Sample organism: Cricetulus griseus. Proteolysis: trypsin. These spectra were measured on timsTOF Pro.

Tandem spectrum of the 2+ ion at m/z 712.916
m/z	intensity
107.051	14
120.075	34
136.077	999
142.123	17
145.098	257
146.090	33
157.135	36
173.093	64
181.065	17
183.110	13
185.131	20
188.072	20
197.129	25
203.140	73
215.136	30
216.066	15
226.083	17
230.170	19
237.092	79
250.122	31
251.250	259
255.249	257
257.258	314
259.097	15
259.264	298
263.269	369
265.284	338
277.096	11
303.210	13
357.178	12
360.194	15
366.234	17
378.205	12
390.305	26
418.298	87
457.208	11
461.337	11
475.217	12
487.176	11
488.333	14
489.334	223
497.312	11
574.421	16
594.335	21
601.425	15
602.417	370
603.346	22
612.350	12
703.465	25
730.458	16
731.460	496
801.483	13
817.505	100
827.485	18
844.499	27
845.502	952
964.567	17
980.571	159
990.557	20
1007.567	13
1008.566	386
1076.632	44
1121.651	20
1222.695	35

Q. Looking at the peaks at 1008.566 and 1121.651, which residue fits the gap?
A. The interval measures 113.085 and matches leucine or isoleucine (L/I), residue mass 113.084.

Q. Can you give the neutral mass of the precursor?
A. With 1.00728 as the proton mass, (m/z − 1.00728) × 2 = 1423.817 Da.

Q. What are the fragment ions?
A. 203.140 is y2 +AL; 418.298 is b1 +(+304.21)-L; 489.334 is b2 +A; 602.417 is b3 +L; 731.460 is b4 +E; 845.502 is b5 +N; 1008.566 is b6 +Y; 1121.651 is b7 +I; 1222.695 is b8 +T; 827.485 is b5-H2O; 990.557 is b6-H2O; 390.305 is a1; 461.337 is a2; 574.421 is a3; 703.465 is a4; 817.505 is a5; 980.571 is a6; 145.098 is int TA-CO; 173.093 is int TA; 357.178 is int LEN; 136.077 is imm Y

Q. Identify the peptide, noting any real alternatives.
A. {"(+304.21)-LALENYITAL": 0.99}

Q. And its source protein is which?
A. Amyloid-beta A4 protein (App, A0A8C2MGG8), residues 471 to 480; number of other genes with the same peptide: 1.

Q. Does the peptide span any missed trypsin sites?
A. None were missed.